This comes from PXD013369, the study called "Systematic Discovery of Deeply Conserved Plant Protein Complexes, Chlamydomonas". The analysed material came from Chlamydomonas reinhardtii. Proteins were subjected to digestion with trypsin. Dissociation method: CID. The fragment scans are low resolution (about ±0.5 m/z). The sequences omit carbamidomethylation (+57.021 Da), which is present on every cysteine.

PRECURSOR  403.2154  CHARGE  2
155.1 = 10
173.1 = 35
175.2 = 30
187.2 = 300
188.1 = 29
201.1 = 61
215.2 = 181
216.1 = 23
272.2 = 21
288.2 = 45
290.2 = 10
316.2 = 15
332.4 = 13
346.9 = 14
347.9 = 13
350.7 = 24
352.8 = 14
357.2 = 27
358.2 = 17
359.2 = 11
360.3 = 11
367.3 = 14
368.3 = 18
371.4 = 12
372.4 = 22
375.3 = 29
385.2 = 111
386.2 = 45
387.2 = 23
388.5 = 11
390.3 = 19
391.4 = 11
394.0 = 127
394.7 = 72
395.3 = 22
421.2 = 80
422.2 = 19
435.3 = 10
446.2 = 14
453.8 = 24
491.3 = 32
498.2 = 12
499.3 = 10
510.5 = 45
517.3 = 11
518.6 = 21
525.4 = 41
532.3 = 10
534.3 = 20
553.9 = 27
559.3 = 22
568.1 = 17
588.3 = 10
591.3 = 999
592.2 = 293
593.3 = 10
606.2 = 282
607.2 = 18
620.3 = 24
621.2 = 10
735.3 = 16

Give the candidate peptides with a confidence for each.
TIGLMDR (confidence 99%)

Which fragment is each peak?
175.2: y1 | 421.2: y3 | 534.3: y4 | 591.3: y5 | 215.2: b2 | 272.2: b3 | 385.2: b4 | 187.2: a2 | 394.0: precursor-H2O++ | 422.2: y3 isotope | 592.2: y5 isotope

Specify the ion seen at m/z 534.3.
The ion y4 gives the peak at m/z 534.3; it corresponds to the last 4 residues (LMDR), charge 1+.

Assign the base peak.
m/z 591.3: y5, the last 5 residues (GLMDR), charge 1+.

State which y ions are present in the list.
y1, y3, y4 and y5.

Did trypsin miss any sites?
Zero.